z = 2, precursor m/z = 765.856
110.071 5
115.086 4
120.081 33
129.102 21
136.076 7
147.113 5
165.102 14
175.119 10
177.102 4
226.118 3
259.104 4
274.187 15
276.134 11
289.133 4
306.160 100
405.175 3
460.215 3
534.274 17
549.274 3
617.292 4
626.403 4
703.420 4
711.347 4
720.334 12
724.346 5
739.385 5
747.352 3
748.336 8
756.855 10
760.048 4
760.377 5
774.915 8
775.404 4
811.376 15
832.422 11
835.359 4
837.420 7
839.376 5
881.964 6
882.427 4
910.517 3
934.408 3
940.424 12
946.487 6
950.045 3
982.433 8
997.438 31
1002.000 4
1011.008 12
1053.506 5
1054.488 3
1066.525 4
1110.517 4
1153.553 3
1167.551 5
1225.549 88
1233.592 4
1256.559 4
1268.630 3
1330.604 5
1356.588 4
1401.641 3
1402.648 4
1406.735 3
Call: GFSTRFDADLDMR
Assignment confidence: 99%
Modifications: none | Monoisotopic mass: 1529.6933 Da | Bond coverage: 7 of 12
Labelled peaks: 175.12 -> y1 | 306.16 -> y2 | 534.27 -> y4 | 720.33 -> y6 | 835.36 -> y7 | 982.43 -> y8 | 549.27 -> b5 | 811.38 -> b7 | 997.44 -> b9 | 1110.52 -> b10 | 1225.55 -> b11 | 1356.59 -> b12 | 289.13 -> y2-NH3 | 177.10 -> a2 | 756.86 -> parent-H2O(2+) | 120.08 -> imm F

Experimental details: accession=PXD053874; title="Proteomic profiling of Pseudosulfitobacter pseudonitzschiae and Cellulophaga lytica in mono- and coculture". The study's record names Cellulophaga lytica and Pseudosulfitobacter pseudonitzschiae. Sample details: material: cells from agar colonies; medium: RMAR agar (1.2% agar). The enzyme used for digestion was trypsin. Spectra were acquired by HCD fragmentation; the instrument was Orbitrap Exploris 480.